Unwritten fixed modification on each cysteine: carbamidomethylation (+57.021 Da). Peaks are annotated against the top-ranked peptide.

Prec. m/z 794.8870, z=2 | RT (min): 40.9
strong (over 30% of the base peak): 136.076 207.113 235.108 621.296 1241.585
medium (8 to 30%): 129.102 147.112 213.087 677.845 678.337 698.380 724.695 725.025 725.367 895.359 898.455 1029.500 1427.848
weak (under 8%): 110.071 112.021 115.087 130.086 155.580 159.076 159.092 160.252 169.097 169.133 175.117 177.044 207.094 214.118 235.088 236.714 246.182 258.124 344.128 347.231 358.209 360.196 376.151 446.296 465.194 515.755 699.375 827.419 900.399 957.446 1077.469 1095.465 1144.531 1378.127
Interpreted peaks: 110.07 [imm. H]; 129.10 [y1-H2O]; 130.09 [y1-NH3]; 136.08 [imm. Y]; 147.11 [y1]; 207.11 [a2]; 213.09 [internal PD]; 235.11 [b2]; 246.18 [y2]; 344.13 [internal PDM]; 347.23 [y3]; 446.30 [y4]; 621.30 [y11++]; 677.85 [y12++]; 698.38 [y6]; 827.42 [y7]; 898.46 [y8]; 1029.50 [y9]; 1144.53 [y10]; 1241.59 [y11]
Match: AYLPDMAEHDVTVK (confident, 99%)
Modifications: none | Monoisotopic mass: 1587.7603 Da | Error: -0.5 ppm | Bond coverage: 11 of 13 | Taxon: Homo sapiens | Observed mass: 1587.759 Da

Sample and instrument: The specimen is from Homo sapiens. MS/MS fragmentation: HCD.